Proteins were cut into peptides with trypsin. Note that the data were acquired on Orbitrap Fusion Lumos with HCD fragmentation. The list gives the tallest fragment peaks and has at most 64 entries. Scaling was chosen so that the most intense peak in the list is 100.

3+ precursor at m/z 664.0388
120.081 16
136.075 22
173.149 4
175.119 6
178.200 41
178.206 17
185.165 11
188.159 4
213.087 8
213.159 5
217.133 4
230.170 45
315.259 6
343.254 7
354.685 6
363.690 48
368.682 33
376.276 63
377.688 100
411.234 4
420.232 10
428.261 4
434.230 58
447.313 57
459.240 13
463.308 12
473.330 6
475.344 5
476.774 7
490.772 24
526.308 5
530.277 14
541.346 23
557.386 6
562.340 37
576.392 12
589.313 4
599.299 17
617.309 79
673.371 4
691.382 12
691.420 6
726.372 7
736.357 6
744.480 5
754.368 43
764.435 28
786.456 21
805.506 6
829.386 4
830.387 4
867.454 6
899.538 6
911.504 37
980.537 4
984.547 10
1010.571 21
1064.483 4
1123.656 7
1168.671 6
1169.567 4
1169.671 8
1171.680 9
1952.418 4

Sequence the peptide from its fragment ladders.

The uncharged mass of the precursor at m/z 664.0388 (3+) is 1989.095 Da.

y ladder from the C-terminus, baseline water + proton = 19.018:
y1 376.276: +357.258 = K(+229.16)
y2 447.313: +71.037 = A
y3 562.340: +115.027 = D
y5 764.435: +202.095 = possibly A + M, or T + T
y6 911.504: +147.069 = F
y7 1010.571: +99.067 = V
y8 1123.656: +113.085 = L/I
Beyond the last y ion, up to the whole peptide (MH+): 866.45 = a gap, left open

b ladder (N-terminus first), start = proton (1.007):
b2 459.240: +458.233 = possibly D + N, after taking off the terminal +229.16
b3 530.277: +71.037 = A
b4 617.309: +87.032 = S
b5 754.368: +137.059 = H
b6 867.454: +113.086 = L/I
b7 980.537: +113.083 = L/I

So far the sequence reads <458.233>ASHLLVF<202.095>DAK(tmt), with masses in place of the unread parts. I and L are not distinguished.

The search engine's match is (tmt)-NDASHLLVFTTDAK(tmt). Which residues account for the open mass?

Gap 458.233 -> (tmt)-ND (458.233)
Gap 202.095 -> TT (202.095)
Total: 1989.094 Da calculated, 1989.095 Da from the precursor.

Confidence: 99%
Annotation: 376.276 y1, 447.313 y2, 562.340 y3, 764.435 y5, 911.504 y6, 1010.571 y7, 1123.656 y8, 459.240 b2, 530.277 b3, 617.309 b4, 754.368 b5, 377.688 b5++, 867.454 b6, 434.230 b6++, 980.537 b7, 490.772 b7++, 599.299 b4-H2O, 736.357 b5-H2O, 368.682 b5-H2O++, 589.313 a4, 726.372 a5, 185.165 int(LV-CO), 213.159 int(LV), 120.081 imm. F, 230.170 intact tag